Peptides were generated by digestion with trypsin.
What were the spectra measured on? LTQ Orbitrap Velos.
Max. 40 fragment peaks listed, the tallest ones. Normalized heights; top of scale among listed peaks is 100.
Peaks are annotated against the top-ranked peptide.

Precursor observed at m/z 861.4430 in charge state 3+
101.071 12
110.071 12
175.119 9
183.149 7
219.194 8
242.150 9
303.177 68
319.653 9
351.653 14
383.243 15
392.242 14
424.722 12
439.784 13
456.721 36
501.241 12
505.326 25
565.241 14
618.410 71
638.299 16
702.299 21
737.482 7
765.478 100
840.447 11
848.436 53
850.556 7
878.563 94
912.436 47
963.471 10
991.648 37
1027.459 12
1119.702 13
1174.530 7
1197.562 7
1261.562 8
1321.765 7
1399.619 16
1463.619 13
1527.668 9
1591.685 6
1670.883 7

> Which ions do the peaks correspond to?
immonium Q 101.071; immonium H 110.071; y1 175.119; int(IQ) 242.150; y2 303.177; y5-CH4SO²⁺ 319.653; y5²⁺ 351.653; b1 392.242; y7-CH4SO²⁺ 424.722; y7²⁺ 456.721; y4-CH4SO 501.241; b2 505.326; y4 565.241; b3 618.410; y5-CH4SO 638.299; y5 702.299; a4 737.482; b4 765.478; y7-CH4SO 848.436; b5 878.563; y7 912.436; b6 991.648; y8 1027.459; b7 1119.702; y9 1174.530; y10-CH4SO 1197.562; y10 1261.562; b9 1321.765; y12-CH4SO 1399.619; y12 1463.619; y13 1591.685; b12 1670.883

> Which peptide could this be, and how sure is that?
(+304.21)-SLLFLIQSDSFDPIHM(+15.99)DQR
Assignment confidence: 99%

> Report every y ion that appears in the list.
y1, y2, y4, y5, y7, y8, y9, y10, y12 and y13.